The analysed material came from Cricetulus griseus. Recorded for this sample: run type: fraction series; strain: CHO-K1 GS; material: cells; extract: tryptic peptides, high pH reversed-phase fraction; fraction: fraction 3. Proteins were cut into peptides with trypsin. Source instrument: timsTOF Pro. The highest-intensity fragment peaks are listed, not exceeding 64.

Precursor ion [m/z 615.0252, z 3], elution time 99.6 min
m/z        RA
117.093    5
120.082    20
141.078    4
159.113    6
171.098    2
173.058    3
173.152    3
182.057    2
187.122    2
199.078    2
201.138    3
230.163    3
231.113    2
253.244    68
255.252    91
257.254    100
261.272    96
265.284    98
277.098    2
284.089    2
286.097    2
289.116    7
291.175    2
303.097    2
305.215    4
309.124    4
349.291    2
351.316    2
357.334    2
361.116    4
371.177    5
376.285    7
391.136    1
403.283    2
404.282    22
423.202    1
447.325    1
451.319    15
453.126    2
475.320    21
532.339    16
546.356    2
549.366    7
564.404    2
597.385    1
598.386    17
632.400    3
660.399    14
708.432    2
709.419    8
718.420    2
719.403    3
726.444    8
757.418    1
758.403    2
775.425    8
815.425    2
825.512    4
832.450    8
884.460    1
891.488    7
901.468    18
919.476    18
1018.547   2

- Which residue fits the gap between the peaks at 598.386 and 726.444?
  The peaks are 128.058 apart, matching glutamine (Q) with residue mass 128.059.

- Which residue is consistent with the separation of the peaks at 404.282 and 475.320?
  The match is alanine (A): gap 71.038, residue mass 71.037.

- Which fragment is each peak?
  451.319 is y1 | 598.386 is y2 | 726.444 is y3 | 825.512 is y4 | 404.282 is b1 | 475.320 is b2 | 532.339 is b3 | 660.399 is b4 | 775.425 is b5 | 832.450 is b6 | 919.476 is b7 | 1018.547 is b8 | 708.432 is y3-H2O | 709.419 is y3-NH3 | 757.418 is b5-H2O | 758.403 is b5-NH3 | 815.425 is b6-NH3 | 901.468 is b7-H2O | 376.285 is a1 | 447.325 is a2 | 632.400 is a4 | 891.488 is a7 | 120.082 is imm F | 305.215 is intact tag

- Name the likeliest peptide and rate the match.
  (tmtpro)-VAGQDGSVVQFK(tmtpro)
Est. probability: 0.99

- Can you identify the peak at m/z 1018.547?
  m/z 1018.547 corresponds to b8, i.e. the first 8 residues (VAGQDGSV), charge 1+.